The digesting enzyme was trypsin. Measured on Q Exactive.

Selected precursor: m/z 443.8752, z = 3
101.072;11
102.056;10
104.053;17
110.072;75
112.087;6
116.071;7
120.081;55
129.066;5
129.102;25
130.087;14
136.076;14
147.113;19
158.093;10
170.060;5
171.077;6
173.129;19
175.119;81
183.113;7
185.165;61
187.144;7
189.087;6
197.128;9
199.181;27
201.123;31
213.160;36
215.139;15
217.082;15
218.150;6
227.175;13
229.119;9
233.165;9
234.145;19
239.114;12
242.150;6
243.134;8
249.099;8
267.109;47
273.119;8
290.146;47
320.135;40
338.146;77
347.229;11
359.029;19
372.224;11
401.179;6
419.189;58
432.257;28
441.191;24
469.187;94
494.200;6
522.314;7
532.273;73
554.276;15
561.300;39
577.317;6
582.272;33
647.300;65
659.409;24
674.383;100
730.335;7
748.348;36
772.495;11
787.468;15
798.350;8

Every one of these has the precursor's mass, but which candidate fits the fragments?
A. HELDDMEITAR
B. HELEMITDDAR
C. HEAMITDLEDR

Choice C (HEAMITDLEDR). Matching b and y ions: 2 for A, 2 for B and 11 for C.

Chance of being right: 99%
Assigned peaks:
mz,ion
175.119,y1
290.146,y2
419.189,y3
532.273,y4
647.300,y5
748.348,y6
267.109,b2
338.146,b3
469.187,b4
582.272,b5
798.350,b7
158.093,y1-NH3
273.119,y2-NH3
401.179,y3-H2O
730.335,y6-H2O
249.099,b2-H2O
320.135,b3-H2O
239.114,a2
441.191,a4
554.276,a5
187.144,IT-CO internal
189.087,TD-CO internal
197.128,IT-H2O internal
201.123,DL-CO internal
215.139,IT internal
217.082,TD internal
229.119,DL internal
243.134,LE internal
102.056,E immonium
104.053,M immonium
110.072,H immonium
112.087,R-NH3 immonium